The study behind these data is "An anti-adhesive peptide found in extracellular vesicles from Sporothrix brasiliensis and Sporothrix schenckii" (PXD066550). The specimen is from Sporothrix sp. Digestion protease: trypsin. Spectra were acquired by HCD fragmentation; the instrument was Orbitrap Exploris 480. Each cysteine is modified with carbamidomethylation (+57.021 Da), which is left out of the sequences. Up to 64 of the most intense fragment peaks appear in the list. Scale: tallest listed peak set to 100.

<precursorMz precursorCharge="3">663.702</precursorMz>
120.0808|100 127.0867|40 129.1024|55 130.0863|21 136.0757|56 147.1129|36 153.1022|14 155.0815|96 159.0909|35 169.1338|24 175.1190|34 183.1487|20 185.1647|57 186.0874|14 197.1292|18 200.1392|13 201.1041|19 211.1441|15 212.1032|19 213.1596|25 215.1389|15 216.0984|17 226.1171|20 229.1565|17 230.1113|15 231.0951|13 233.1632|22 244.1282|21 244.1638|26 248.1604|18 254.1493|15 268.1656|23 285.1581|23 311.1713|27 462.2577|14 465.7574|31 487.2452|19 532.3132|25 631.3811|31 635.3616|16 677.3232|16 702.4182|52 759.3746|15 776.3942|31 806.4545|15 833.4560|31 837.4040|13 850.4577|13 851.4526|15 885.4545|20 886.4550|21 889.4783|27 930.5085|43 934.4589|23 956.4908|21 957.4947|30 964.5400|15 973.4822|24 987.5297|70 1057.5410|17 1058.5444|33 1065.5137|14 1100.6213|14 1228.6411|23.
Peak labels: 147.1129 y1, 248.1604 y2, 532.3132 y5, 631.3811 y6, 702.4182 y7, 833.4560 y8, 930.5085 y9, 465.7574 y9^2, 987.5297 y10, 1100.6213 y11, 213.1596 b2, 776.3942 b7, 889.4783 b8, 129.1024 y1-H2O, 130.0863 y1-NH3, 759.3746 b7-NH3, 185.1647 a2, 268.1656 internal LGP, 285.1581 internal AVN, 136.0757 imm. Y
Peptide: IVSQYANLLGPMAVNAVTK (confident, 99%)
Molecular formula: C89H149N23O26S | Calculated monoisotopic mass: 1988.0765 Da | Matched intensity: 40% | Cleavages seen: 11 of 18 | Precursor neutral mass: 1988.084 Da